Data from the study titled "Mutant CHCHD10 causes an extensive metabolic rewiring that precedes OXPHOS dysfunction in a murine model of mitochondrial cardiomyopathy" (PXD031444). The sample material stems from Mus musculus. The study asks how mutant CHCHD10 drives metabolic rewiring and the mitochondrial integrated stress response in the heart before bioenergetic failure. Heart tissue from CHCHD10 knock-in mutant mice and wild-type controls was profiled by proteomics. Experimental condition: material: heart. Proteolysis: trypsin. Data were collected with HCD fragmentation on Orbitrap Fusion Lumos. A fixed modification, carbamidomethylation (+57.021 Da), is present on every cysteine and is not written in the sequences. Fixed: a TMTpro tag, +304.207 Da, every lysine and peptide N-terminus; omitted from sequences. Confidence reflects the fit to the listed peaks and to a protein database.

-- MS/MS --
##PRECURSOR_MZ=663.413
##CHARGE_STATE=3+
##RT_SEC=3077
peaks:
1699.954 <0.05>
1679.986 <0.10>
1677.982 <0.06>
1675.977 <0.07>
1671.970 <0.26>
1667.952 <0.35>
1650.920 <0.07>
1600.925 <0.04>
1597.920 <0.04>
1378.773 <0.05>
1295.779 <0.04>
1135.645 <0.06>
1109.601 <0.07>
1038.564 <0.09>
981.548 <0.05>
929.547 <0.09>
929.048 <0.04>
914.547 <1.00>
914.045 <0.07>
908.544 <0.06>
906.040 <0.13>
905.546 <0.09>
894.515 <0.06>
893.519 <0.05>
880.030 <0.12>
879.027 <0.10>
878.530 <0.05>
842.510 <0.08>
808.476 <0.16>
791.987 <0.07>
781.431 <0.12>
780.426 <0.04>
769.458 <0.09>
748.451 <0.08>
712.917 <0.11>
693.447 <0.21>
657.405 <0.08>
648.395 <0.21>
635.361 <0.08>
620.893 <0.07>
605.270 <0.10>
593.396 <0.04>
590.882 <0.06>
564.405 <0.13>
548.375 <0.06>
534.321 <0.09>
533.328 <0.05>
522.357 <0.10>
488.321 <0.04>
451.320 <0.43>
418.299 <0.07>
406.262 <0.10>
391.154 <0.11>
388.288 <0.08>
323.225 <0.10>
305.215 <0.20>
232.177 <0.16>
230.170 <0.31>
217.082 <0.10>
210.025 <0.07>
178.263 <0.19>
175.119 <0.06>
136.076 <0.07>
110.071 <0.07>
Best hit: TQTLKDELK, 99%
Mods: only the fixed ones | Formula: C70[13C]21H157N15[15N]6O26 | Calculated mass: 1987.2135 Da | Bond coverage: 7 of 8 | Measured neutral mass: 1987.217 Da | Residues the ladder does not order: T3-L4
Annotation: [(305.215, "whole tag"), (406.262, "b1"), (451.320, "y1"), (534.321, "b2"), (564.405, "y2"), (590.882, "b5++"), (620.893, "y5++"), (648.395, "b6++"), (657.405, "parent-H2O+++"), (693.447, "y3"), (712.917, "b7++"), (748.451, "b4"), (769.458, "b8++"), (791.987, "y8++"), (808.476, "y4"), (1295.779, "b6")]